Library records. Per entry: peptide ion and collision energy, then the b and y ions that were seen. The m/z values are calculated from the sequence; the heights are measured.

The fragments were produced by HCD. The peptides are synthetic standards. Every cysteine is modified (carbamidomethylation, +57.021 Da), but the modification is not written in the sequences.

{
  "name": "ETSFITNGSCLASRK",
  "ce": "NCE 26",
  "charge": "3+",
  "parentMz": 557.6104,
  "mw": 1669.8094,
  "ms2": {"147.113": [306, "y1"],"231.098": [1749, "b2"],"287.687": [31, "y5++"],"303.214": [33, "y2"],"318.130": [66, "b3"],"367.703": [49, "y6++"],"390.246": [121, "y3"],"411.219": [73, "y7++"],"439.729": [350, "y8++"],"461.283": [212, "y4"],"465.198": [31, "b4"],"496.751": [1243, "y9++"],"547.275": [9999, "y10++"],"574.367": [95, "y5"],"603.817": [7221, "y11++"],"677.351": [1603, "y12++"],"720.867": [3650, "y13++"],"734.398": [144, "y6"],"771.391": [274, "y14++"],"821.430": [69, "y7"],"878.451": [167, "y8"],"992.494": [90, "y9"],"1093.542": [127, "y10"]}
}

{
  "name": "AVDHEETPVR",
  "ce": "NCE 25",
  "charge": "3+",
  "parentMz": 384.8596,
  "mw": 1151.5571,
  "ms2": {"171.113": [1456, "b2"],"175.119": [1308, "y1"],"186.124": [2012, "y3++"],"212.103": [31, "b4++"],"236.648": [195, "y4++"],"274.187": [791, "y2"],"276.624": [77, "b5++"],"286.140": [22, "b3"],"341.146": [263, "b6++"],"371.240": [7026, "y3"],"391.669": [143, "b7++"],"423.199": [213, "b4"],"434.220": [3064, "y7++"],"472.288": [1501, "y4"],"491.733": [9999, "y8++"],"541.267": [4235, "y9++"],"552.241": [509, "b5"],"601.330": [1501, "y5"],"681.284": [1775, "b6"],"730.373": [2922, "y6"],"782.332": [287, "b7"],"867.432": [77, "y7"],"982.459": [26, "y8"]}
}

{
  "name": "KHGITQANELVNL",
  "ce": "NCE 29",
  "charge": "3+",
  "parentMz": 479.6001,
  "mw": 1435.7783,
  "ms2": {"132.102": [2861, "y1"],"246.145": [1952, "y2"],"266.161": [288, "b2"],"323.183": [103, "b3"],"333.190": [188, "b6++"],"368.709": [143, "b7++"],"425.730": [1391, "b8++"],"436.267": [521, "b4"],"490.251": [9999, "b9++"],"546.793": [5600, "b10++"],"596.328": [1412, "b11++"],"653.349": [566, "b12++"],"665.373": [426, "b6"],"736.410": [668, "b7"],"850.453": [454, "b8"],"979.496": [1759, "b9"],"1092.580": [1102, "b10"]}
}

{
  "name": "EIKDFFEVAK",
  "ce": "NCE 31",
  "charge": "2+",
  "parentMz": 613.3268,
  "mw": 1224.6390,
  "ms2": {"147.113": [5527, "y1"],"218.150": [5825, "y2"],"243.134": [874, "b2"],"317.218": [2563, "y3"],"371.229": [330, "b3"],"446.261": [1637, "y4"],"486.256": [316, "b4"],"492.263": [8656, "y8++"],"548.805": [2334, "y9++"],"593.329": [2812, "y5"],"740.398": [4426, "y6"],"855.425": [9999, "y7"],"909.435": [977, "b7"],"983.520": [7240, "y8"],"1008.504": [292, "b8"]}
}

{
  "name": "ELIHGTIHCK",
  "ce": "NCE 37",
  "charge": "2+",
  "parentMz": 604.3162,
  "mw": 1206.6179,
  "ms2": {"147.113": [2152, "y1"],"243.134": [7148, "b2"],"307.143": [9916, "y2"],"426.711": [8251, "y7++"],"444.202": [7006, "y3"],"483.253": [1692, "y8++"],"493.277": [695, "b4"],"550.298": [558, "b5"],"651.346": [2145, "b6"],"658.334": [1504, "y5"],"715.356": [9999, "y6"],"764.430": [1741, "b7"],"852.414": [7216, "y7"],"965.499": [670, "y8"]}
}

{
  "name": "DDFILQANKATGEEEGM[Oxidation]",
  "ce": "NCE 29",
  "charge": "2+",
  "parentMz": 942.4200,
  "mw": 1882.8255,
  "ms2": {"166.053": [3674, "y1"],"223.075": [6728, "y2"],"231.061": [861, "b2"],"352.117": [1279, "y3"],"378.130": [9999, "b3"],"481.160": [1124, "y4"],"491.214": [5195, "b4"],"604.298": [1813, "b5"],"610.202": [203, "y5"],"667.224": [1282, "y6"],"697.317": [257, "y13++"],"702.344": [158, "b13++"],"732.356": [683, "b6"],"768.272": [1250, "y7"],"803.393": [1323, "b7"],"839.309": [653, "y8"],"917.436": [293, "b8"],"967.404": [682, "y9"],"1045.531": [115, "b9"],"1081.447": [1390, "y10"],"1116.568": [1393, "b10"],"1152.484": [2439, "y11"],"1217.616": [1106, "b11"],"1274.638": [233, "b12"],"1280.542": [1202, "y12"],"1393.626": [917, "y13"],"1403.680": [302, "b13"]}
}

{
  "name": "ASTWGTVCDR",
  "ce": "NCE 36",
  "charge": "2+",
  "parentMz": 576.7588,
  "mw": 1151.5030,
  "ms2": {"159.076": [515, "b2"],"175.119": [3532, "y1"],"290.146": [362, "y2"],"447.200": [227, "y7++"],"450.177": [1351, "y3"],"549.245": [1399, "y4"],"650.293": [1994, "y5"],"707.314": [9999, "y6"],"893.393": [3122, "y7"],"994.441": [543, "y8"],"1081.473": [160, "y9"]}
}

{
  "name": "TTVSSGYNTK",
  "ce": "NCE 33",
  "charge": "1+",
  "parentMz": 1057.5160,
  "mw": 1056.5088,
  "ms2": {"147.113": [746, "y1"],"203.103": [1843, "b2"],"248.160": [2418, "y2"],"302.171": [815, "b3"],"362.203": [7211, "y3"],"389.203": [799, "b4"],"525.267": [4004, "y4"],"533.257": [1118, "b6"],"582.288": [6474, "y5"],"669.320": [7304, "y6"],"696.320": [782, "b7"],"756.352": [9999, "y7"],"810.363": [876, "b8"],"855.421": [3784, "y8"],"911.411": [765, "b9"],"956.468": [947, "y9"]}
}

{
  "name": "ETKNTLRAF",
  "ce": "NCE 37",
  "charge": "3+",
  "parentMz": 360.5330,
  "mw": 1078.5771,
  "ms2": {"166.086": [3154, "y1"],"180.100": [120, "b3++"],"237.121": [534, "b4++"],"237.123": [534, "y2"],"304.182": [359, "y5++"],"361.203": [220, "y6++"],"393.224": [9999, "y3"],"425.251": [79, "y7++"],"473.235": [191, "b4"],"506.309": [5229, "y4"],"607.356": [1193, "y5"],"721.399": [1188, "y6"]}
}